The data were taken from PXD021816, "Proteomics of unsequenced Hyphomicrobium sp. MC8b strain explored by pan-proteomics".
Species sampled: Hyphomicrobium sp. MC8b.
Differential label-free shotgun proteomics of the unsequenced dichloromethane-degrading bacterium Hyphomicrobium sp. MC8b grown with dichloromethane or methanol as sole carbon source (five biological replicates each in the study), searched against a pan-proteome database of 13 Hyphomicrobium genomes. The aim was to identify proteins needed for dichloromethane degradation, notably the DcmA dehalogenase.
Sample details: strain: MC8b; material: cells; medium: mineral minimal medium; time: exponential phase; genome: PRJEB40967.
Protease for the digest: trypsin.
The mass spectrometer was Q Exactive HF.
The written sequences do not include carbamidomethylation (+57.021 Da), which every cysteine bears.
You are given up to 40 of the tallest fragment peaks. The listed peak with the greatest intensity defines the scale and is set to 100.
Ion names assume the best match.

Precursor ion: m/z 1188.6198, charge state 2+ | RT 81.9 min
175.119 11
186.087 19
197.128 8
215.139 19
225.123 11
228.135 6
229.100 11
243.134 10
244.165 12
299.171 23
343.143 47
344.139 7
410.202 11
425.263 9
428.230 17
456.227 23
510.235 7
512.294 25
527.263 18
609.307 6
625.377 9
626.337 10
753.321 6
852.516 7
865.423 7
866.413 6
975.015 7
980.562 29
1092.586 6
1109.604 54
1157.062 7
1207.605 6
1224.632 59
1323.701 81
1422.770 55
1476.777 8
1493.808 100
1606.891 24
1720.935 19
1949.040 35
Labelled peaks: 175.119 is y1, 425.263 is y3, 512.294 is y4, 625.377 is y5, 980.562 is y9, 1109.604 is y10, 1224.632 is y11, 1323.701 is y12, 1422.770 is y13, 1493.808 is y14, 1606.891 is y15, 1720.935 is y16, 1949.040 is y18, 975.015 is y18++, 243.134 is b2, 1092.586 is y10-NH3, 1207.605 is y11-NH3, 1476.777 is y14-NH3, 225.123 is b2-H2O, 410.202 is b4-H2O, 753.321 is b7-NH3, 865.423 is b8-H2O, 866.413 is b8-NH3, 215.139 is a2, 186.087 is internal GQ, 228.135 is internal NI, 229.100 is internal PM, 299.171 is internal IGQ, 343.143 is internal PMN, 456.227 is internal PMNI, 527.263 is internal PMNIA, 626.337 is internal PMNIAV
What it could be: {"EIGQPMNIAVVDEGANLISHIR": "very strong"}
Mass error: -0.7 ppm | Matched intensity: 92% | Backbone bonds with an ion: 14 of 21 | Measured neutral mass: 2375.225 Da